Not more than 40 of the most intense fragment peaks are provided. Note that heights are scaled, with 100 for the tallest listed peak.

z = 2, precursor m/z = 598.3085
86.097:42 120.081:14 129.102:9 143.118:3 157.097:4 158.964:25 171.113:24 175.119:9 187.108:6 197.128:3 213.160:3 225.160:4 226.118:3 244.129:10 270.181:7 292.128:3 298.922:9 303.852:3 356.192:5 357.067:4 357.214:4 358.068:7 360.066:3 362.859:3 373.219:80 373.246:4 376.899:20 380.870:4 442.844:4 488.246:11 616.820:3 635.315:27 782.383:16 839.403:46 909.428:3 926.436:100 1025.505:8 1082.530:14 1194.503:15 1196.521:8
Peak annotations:
  175.119 y1 +R
  373.219 y3 +PT
  488.246 y4 +D
  635.315 y5 +F
  782.383 y6 +F
  839.403 y7 +G
  926.436 y8 +S
  1025.505 y9 +V
  1082.530 y10 +G
  171.113 b2 +LG
  270.181 b3 +V
  357.214 b4 +S
  356.192 y3-NH3
  143.118 a2
  129.102 GV-CO internal
  157.097 GV internal
  187.108 VS internal
  226.118 GVS-H2O internal
  244.129 GVS internal
  292.128 SGF internal
  86.097 immonium L/I
  120.081 immonium F
Sequences that fit:
1. LGVSGFFDPTR - 0.99
Modified residues: none; Calculated monoisotopic mass: 1194.6033 Da; Precursor error: -0.7 ppm; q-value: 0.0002; Organism: Nitrososphaera viennensis; Precursor neutral mass: 1194.602 Da

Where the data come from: The sample was obtained from Nitrososphaera viennensis EN76. The study characterises the membrane protein complexes of the ammonia-oxidizing archaeon Nitrososphaera viennensis to determine the subunit composition of the ammonia monooxygenase (AMO) complex. Membrane proteins from bioreactor-grown cells were separated by blue native PAGE, and gel bands were analysed by proteomics. The main AMO band was further resolved by SDS-Tricine-PAGE, and an AmoC band was digested with trypsin, chymotrypsin or GluC to distinguish AmoC homologs. Recorded for this sample: strain: EN76; material: membrane fraction; medium: freshwater medium with ammonium chloride and pyruvate; setting: continuous bioreactor culture; extract: n-dodecyl-beta-D-maltoside solubilised membrane proteins, gel bands. The digestion used trypsin. The mass spectrometer was Q Exactive HF. Note that fragments of known charge are reported as if singly charged.